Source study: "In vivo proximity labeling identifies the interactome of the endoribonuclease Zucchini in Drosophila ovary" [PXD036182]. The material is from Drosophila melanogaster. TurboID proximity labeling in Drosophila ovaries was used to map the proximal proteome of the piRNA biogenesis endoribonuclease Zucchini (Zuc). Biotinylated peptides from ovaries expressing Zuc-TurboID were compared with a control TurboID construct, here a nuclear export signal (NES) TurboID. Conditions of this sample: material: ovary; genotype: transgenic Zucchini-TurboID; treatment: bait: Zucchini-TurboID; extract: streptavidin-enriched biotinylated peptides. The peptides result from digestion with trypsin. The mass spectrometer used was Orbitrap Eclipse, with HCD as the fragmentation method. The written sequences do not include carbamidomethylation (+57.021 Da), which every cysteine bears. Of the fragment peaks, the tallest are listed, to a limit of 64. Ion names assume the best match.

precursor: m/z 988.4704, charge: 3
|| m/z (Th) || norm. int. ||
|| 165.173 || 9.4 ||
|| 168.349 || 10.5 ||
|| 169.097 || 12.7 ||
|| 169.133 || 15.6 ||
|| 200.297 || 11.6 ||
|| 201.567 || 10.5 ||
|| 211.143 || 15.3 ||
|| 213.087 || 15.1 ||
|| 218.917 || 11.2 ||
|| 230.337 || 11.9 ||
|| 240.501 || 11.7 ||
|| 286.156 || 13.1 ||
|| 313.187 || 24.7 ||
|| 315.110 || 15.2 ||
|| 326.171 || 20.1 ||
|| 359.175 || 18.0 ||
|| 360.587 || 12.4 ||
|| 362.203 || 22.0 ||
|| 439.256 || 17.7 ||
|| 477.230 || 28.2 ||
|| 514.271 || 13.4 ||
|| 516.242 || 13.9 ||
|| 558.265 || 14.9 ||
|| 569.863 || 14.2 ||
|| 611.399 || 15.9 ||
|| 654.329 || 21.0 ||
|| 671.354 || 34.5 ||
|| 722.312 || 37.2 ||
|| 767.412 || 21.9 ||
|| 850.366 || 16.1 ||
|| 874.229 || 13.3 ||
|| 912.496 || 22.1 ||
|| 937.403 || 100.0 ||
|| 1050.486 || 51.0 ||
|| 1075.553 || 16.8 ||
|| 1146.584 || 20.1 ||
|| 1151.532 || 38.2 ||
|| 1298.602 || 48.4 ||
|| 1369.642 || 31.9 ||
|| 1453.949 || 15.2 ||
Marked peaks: 362.203 (y4) | 477.230 (y5) | 722.312 (y7) | 850.366 (y8) | 937.403 (y9) | 1050.486 (y10) | 1151.532 (y11) | 1298.602 (y12) | 1369.642 (y13) | 313.187 (b3) | 558.265 (b5) | 671.354 (b6) | 912.496 (b8) | 1075.553 (b9) | 1146.584 (b10) | 654.329 (b6-NH3) | 767.412 (b7-NH3) | 359.175 (int MNI)
Sequences that fit:
- LAQMNILQYATESMAFTISQNMDAGSK	99%
Molecular formula: C126H203N33O43S3
Calculated monoisotopic mass: 2962.3875 Da
Mass error: +0.6 ppm
Intensity explained: 65%
Cleavages seen: 15 of 26
Observed mass: 2962.389 Da
Residues the ladder does not order: L1-Q3, M4-N5, L7-Q8, T11-M14, N21-M22, A24-K27